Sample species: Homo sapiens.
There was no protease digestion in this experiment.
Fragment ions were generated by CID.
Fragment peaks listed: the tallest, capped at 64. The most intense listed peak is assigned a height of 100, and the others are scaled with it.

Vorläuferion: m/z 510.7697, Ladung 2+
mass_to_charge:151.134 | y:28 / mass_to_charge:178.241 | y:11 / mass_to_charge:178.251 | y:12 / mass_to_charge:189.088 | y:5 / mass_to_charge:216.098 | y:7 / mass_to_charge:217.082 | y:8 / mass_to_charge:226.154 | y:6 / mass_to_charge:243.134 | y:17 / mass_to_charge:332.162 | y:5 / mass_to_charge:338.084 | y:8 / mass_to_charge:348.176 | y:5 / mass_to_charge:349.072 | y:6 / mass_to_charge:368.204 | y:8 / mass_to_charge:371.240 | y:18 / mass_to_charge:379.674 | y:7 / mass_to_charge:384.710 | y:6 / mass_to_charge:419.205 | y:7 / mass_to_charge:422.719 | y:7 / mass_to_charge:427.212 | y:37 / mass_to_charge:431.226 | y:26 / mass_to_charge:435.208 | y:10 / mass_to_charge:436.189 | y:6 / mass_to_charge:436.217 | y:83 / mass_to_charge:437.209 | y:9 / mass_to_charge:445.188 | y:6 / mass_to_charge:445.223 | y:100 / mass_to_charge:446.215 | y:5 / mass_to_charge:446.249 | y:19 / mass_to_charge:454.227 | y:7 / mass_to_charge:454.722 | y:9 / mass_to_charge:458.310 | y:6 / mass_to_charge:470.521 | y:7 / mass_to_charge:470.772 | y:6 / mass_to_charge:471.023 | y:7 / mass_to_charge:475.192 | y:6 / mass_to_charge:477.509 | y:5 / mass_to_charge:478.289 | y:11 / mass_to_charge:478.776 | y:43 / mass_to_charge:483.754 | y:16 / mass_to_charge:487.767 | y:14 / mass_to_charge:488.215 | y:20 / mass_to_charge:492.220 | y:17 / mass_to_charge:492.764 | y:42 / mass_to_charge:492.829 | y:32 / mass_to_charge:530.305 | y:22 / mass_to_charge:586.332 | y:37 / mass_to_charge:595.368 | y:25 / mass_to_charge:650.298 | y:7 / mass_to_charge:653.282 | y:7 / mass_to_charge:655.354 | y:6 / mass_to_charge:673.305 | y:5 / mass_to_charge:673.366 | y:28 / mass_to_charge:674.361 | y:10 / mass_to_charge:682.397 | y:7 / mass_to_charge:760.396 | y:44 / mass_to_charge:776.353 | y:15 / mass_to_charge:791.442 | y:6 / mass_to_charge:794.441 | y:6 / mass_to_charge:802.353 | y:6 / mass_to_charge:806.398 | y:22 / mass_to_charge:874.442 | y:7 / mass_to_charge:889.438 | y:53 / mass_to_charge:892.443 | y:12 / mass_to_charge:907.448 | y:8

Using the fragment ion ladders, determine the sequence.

For the precursor at m/z 510.7697 in charge state 2+, the neutral mass is 1019.525 Da.

y ladder from the C-terminus, baseline water + proton = 19.018:
y? 348.176: +329.158 = a gap, left open
y? 435.208: +87.032 = S
y? 650.298: +215.090 = a gap (could be N + T, or Q + S, in either order)
y? 806.398: +156.100 = R
y? 907.448: +101.050 = T
From the final y ion to the whole peptide (MH+): 113.08 = L/I

The b-ion series, read from the N-terminus, with a start of 1.007 (one proton):
b? 371.240: +370.233 = a gap, left open
b? 586.332: +215.092 = a gap (could be N + T, or Q + S, in either order)
b? 673.366: +87.034 = S
b? 760.396: +87.030 = S
b? 889.438: +129.042 = E
From the last b ion up to MH+ less water: 113.08 = L/I

That gives LTR<215.092>SSEL; these steps do not settle the rest. Any L could be I.

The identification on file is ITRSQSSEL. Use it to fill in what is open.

- SQ: calculated 215.091, observed 215.092
Total: 1019.525 Da calculated, 1019.525 Da from the precursor.

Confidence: very high
Labelled peaks: y3 348.18, y4 435.21, y6 650.30, y7 806.40, y8 907.45, y8(2+) 454.23, b3 371.24, b5 586.33, b6 673.37, b7 760.40, b8 889.44, b8(2+) 445.22, y2-H2O 243.13, b6-H2O 655.35, b8-H2O(2+) 436.22, SE-CO internal 189.09, SQ internal 216.10, SE internal 217.08